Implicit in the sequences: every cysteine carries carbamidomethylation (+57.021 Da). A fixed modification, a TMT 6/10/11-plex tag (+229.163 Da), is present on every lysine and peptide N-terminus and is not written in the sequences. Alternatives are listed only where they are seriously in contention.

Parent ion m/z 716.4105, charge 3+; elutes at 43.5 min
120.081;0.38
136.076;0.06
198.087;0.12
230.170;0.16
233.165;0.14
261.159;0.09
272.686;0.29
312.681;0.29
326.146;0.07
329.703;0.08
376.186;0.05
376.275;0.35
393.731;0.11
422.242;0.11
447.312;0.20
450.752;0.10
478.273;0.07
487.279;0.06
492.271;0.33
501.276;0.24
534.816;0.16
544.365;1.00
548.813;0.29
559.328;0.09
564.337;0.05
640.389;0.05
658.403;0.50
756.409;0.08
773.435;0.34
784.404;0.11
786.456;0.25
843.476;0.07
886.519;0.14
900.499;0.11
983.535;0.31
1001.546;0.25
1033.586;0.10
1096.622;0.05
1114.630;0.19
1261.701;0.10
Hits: {"VETVQGGTLFIDNPAK": "95%"}
Monoisotopic mass: 2146.2040 Da | Matched intensity: 70% | Bond coverage: 12 of 15 | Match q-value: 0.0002 | Protein match: Elongation factor 4 (lepA, A0A6P1ZBW1) | Taxon: Oceanidesulfovibrio marinus | Measured neutral mass: 2146.210 Da
What each peak is:
120.081;0.38 <immonium F>
136.076;0.06 <none>
198.087;0.12 <none>
230.170;0.16 <intact tag>
233.165;0.14 <int LF-CO>
261.159;0.09 <int LF>
272.686;0.29 <y3²⁺>
312.681;0.29 <none>
326.146;0.07 <none>
329.703;0.08 <none>
376.186;0.05 <int FID>
376.275;0.35 <y1>
393.731;0.11 <none>
422.242;0.11 <none>
447.312;0.20 <y2>
450.752;0.10 <none>
478.273;0.07 <none>
487.279;0.06 <none>
492.271;0.33 <none>
501.276;0.24 <none>
534.816;0.16 <none>
544.365;1.00 <y3>
548.813;0.29 <none>
559.328;0.09 <b3>
564.337;0.05 <none>
640.389;0.05 <b4-H2O>
658.403;0.50 <b4>
756.409;0.08 <y5-NH3>
773.435;0.34 <y5>
784.404;0.11 <none>
786.456;0.25 <b5>
843.476;0.07 <b6>
886.519;0.14 <y6>
900.499;0.11 <b7>
983.535;0.31 <b8-H2O>
1001.546;0.25 <b8>
1033.586;0.10 <y7>
1096.622;0.05 <b9-H2O>
1114.630;0.19 <b9>
1261.701;0.10 <b10>

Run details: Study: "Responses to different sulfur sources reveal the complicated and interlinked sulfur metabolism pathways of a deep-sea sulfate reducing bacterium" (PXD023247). Sample organism: Oceanidesulfovibrio marinus. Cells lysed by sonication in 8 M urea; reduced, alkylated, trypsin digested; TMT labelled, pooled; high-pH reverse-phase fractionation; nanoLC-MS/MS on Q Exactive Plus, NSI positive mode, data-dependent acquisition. Sample details: run type: fraction series; strain: CS1; material: cells. Enzyme used for proteolysis: trypsin. Acquired on Q Exactive Plus with HCD.